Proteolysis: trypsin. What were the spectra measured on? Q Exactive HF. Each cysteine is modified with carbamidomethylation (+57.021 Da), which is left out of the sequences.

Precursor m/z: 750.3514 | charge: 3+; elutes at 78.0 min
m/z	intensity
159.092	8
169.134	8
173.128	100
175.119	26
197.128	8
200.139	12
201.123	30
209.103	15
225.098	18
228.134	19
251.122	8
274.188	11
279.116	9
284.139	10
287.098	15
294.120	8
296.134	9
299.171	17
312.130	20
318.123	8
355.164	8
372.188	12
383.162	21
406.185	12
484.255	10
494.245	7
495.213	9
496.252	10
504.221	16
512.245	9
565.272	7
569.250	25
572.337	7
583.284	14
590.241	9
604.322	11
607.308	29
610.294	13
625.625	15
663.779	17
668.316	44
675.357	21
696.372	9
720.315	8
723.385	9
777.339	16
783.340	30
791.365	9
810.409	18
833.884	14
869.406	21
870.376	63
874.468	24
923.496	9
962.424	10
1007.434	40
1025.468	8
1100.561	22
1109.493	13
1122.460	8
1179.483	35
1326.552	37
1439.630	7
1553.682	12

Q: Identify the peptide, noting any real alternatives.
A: TVSSHALNIFGDHSDVYACR
Match probability: 0.99

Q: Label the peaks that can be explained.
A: 173.128 = a2, 870.376 = y7, 668.316 = y5, 1007.434 = y8, 1326.552 = y11, 1179.483 = y10, 201.123 = b2, 783.340 = y6, 175.119 = y1, 569.250 = y4, 869.406 = y15(2+), 312.130 = internal-SSH, 228.134 = internal-LN, 810.409 = b8, 225.098 = internal-SH, 663.779 = y11(2+), 299.171 = internal-ALN, 504.221 = y8(2+), 777.339 = y13(2+), 209.103 = internal-HA, 833.884 = y14(2+), 583.284 = b6, 200.139 = internal-LN-CO, 1553.682 = y13, 406.185 = y3, 923.496 = b9, 696.372 = b7, 590.241 = y10(2+), 495.213 = y8-H2O(2+), 512.245 = b5, 296.134 = internal-SHA, 791.365 = b15(2+), 720.315 = y12(2+), 1122.460 = y9, 294.120 = internal-SSH-H2O, 318.123 = y2-NH3, 1439.630 = y12, 565.272 = b6-H2O
Another precursor seems to contribute: GDNIPEPGIPESFK, charge 2, m/z 750.37; its peaks: 287.098 = b3, 607.308 = y5, 874.468 = y8, 1100.561 = y10